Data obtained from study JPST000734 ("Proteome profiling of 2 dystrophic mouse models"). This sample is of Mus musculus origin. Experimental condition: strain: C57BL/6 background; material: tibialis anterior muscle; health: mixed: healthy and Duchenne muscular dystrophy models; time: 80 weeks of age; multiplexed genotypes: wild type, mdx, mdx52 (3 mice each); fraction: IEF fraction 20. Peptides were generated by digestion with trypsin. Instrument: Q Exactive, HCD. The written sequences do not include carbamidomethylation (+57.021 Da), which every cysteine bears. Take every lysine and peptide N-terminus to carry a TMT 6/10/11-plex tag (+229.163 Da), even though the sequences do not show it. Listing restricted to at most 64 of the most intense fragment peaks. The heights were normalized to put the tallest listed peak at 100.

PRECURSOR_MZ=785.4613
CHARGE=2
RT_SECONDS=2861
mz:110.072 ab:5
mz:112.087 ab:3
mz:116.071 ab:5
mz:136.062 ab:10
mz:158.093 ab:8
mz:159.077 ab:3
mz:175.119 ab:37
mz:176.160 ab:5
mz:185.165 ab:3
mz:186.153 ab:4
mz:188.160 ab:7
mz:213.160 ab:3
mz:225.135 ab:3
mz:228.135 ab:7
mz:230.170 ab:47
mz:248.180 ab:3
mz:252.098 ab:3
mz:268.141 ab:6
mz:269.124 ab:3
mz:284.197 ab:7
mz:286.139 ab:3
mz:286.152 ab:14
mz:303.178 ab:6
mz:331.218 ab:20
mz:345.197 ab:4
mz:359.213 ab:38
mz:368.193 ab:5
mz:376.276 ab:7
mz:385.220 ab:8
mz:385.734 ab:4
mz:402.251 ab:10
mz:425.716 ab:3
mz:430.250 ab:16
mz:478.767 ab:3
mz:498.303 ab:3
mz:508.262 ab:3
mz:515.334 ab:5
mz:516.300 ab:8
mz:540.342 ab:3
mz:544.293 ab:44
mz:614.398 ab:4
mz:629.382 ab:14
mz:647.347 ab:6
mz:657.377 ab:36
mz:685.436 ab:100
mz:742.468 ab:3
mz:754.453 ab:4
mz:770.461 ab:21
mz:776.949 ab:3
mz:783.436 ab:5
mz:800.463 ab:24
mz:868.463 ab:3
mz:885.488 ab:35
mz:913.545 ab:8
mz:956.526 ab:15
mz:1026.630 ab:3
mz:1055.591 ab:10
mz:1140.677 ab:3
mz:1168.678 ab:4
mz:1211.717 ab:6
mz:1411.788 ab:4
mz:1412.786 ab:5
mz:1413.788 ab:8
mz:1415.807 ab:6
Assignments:
175.119  y1 +R
303.178  y2 +Q
402.251  y3 +V
515.334  y4 +I
614.398  y5 +V
685.436  y6 +A
800.463  y7 +N[Deamidated]
913.545  y8 +L
1026.630  y9 +L
1140.677  y10 +N
1211.717  y11 +A
359.213  b1 +E
430.250  b2 +A
544.293  b3 +N
657.377  b4 +L
770.461  b5 +L
885.488  b6 +N[Deamidated]
956.526  b7 +A
1055.591  b8 +V
1168.678  b9 +I
158.093  y1-NH3
286.152  y2-NH3
385.220  y3-NH3
498.303  y4-NH3
783.436  y7-NH3
868.463  b6-NH3
331.218  a1
516.300  a3
629.382  a4
742.468  a5
776.949  precursor-NH3^2
185.165  int(VI-CO)
213.160  int(VI)
228.135  int(NL)
284.197  int(AVI)
286.139  int(N[Deamidated]AV)
112.087  imm. R-NH3
230.170  tag ion
Assignment: EANLLN[Deamidated]AVIVQR (confident)
Modified residues: deamidation on N6
Molecular formula: C66[13C]4H121N18[15N]O21
Theoretical neutral mass: 1568.9089 Da
Precursor error: -0.5 ppm
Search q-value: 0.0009
Protein: NSFL1 cofactor p47 (Nsfl1c, Q9CZ44)
Residues: 357-368